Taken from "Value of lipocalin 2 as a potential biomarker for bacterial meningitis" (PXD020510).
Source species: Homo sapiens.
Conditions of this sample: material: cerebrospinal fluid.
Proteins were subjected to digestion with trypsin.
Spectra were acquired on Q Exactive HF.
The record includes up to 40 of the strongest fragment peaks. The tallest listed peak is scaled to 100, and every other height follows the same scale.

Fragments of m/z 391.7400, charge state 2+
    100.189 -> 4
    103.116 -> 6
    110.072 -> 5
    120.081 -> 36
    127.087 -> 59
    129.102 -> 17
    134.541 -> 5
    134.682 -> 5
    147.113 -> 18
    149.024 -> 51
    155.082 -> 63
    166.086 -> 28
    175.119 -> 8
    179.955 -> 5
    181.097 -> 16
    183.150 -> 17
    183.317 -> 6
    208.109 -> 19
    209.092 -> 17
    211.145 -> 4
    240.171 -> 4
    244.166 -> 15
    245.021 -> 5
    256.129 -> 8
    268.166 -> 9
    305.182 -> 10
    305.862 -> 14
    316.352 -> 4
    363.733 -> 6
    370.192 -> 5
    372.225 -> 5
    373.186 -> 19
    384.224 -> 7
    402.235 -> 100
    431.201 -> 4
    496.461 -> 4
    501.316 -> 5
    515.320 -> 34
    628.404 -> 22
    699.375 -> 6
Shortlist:
1. GPILPGTK - 90%
PTMs: none; Mass error: -5.5 ppm; Bonds covered: 5 of 7; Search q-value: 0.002; Protein match: Proline-rich acidic protein 1 (PRAP1, Q96NZ9); Location: 83-90; Taxon: Homo sapiens; Precursor neutral mass: 781.465 Da; Order taken from the database: G1-P2, G6-T7
Fragment matches:
127.09  a2
129.10  y1-H2O
147.11  y1
155.08  b2
183.15  PI-CO internal
211.15  PI internal
240.17  a3
256.13  PGT internal
268.17  b3
305.18  y3
384.22  y4-H2O
402.24  y4
515.32  y5
628.40  y6